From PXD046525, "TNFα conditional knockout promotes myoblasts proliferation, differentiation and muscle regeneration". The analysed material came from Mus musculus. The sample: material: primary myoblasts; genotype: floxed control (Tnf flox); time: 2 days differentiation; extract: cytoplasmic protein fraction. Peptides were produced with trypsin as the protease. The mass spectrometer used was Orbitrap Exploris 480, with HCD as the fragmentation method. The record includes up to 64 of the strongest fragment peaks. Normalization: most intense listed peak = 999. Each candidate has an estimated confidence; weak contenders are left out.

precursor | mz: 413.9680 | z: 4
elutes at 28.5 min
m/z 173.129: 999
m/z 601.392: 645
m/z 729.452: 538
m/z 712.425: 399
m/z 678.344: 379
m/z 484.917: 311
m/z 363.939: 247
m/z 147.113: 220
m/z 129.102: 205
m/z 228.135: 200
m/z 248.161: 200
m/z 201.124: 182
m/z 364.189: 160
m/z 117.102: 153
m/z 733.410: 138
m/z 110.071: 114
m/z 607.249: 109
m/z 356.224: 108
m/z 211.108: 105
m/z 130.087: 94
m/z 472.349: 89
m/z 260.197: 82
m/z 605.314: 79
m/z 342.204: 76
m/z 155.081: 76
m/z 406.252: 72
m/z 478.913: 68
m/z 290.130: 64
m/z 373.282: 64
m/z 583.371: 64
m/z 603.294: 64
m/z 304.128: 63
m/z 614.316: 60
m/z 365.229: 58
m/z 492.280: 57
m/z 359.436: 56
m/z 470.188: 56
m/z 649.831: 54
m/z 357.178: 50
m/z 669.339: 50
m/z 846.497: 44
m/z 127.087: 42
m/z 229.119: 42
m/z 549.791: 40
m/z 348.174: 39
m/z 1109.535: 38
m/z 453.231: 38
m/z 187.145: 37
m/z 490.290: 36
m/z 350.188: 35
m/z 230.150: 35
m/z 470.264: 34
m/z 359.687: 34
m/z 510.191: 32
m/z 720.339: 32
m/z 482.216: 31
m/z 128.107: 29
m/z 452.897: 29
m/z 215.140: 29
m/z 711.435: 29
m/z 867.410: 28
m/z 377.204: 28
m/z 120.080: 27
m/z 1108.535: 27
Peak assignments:
y1: 147.113
y2: 248.161
y3: 377.204
y4: 490.290
y5: 605.314
y6: 733.410
y7: 846.497
y8^2: 492.280
y9^2: 549.791
y10^2: 614.316
y11^2: 649.831
y12^2: 678.344
y13^3: 484.917
y13^4: 363.939
b2: 201.124
b10^3: 350.188
y1-H2O: 129.102
y1-NH3: 130.087
y2-H2O: 230.150
y12-H2O^2: 669.339
a2: 173.129
int(PG-CO): 127.087
int(PG): 155.081
int(DL): 229.119
int(PGAED): 470.188
int(PGAEDH): 607.249
immonium H: 110.071
y13^4 13C: 364.189
Sequences that fit:
#1 SLPGAEDHIKDLETK | 99%
Chemical formula: C71H117N19O26 | Calculated monoisotopic mass: 1651.8417 Da | Share of listed intensity explained: 54% | Protein: Cartilage-associated protein (Crtap, Q9CYD3) | Protein positions: 189-203 | Measured neutral mass: 1651.843 Da